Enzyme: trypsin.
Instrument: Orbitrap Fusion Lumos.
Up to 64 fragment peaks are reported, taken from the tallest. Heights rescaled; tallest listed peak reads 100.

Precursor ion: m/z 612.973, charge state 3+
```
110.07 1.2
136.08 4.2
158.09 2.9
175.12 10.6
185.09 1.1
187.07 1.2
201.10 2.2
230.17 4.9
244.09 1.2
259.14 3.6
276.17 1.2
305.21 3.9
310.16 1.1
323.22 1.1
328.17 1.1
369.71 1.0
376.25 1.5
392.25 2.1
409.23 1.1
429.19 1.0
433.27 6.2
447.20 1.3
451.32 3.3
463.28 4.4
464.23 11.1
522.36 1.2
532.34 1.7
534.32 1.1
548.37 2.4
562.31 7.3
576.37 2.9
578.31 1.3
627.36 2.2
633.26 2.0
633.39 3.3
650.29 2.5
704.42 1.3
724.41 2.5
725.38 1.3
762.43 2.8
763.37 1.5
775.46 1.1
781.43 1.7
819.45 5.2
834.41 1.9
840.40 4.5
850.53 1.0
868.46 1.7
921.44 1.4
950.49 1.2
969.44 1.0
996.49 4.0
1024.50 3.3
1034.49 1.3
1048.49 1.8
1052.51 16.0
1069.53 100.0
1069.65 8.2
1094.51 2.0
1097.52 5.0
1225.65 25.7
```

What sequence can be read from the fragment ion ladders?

The precursor ion (m/z 612.973, charge 3+) has a neutral mass of 1835.897 Da.

Here is the y series, read from the C-terminus and starting from water plus a proton (19.018):
y1 175.12: +156.10 = R
y2 328.17: +153.05 = H(+15.99)
y? 627.36: +299.19 = an unresolved gap
y? 724.41: +97.05 = P
y? 781.43: +57.02 = G
y? 868.46: +87.03 = S
What is left from the last y ion to MH+: 968.44 = an unresolved gap

b series read N-terminus first; origin at a proton (1.007):
b1 433.27: +432.26 = Q with the terminal +304.21
b2 562.31: +129.04 = E
b3 725.38: +163.07 = Y
b4 840.40: +115.02 = D
b5 969.44: +129.04 = E

Partial sequence: [TMTpro]-QEYDESGP[299.19 Da]H[Oxidation]R.

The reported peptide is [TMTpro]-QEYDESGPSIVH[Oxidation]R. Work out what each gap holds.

SIV weighs 299.185, for the gap of 299.19.
The whole peptide comes to 1835.897 Da, against 1835.897 measured.

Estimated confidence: 90%
Explained peaks: 175.12 [y1] | 328.17 [y2] | 627.36 [y5] | 724.41 [y6] | 781.43 [y7] | 868.46 [y8] | 433.27 [b1] | 562.31 [b2] | 725.38 [b3] | 840.40 [b4] | 969.44 [b5] | 158.09 [y1-NH3] | 310.16 [y2-H2O] | 409.23 [y3-H2O] | 534.32 [a2] | 110.07 [immonium H] | 136.08 [immonium Y] | 305.21 [tag ion]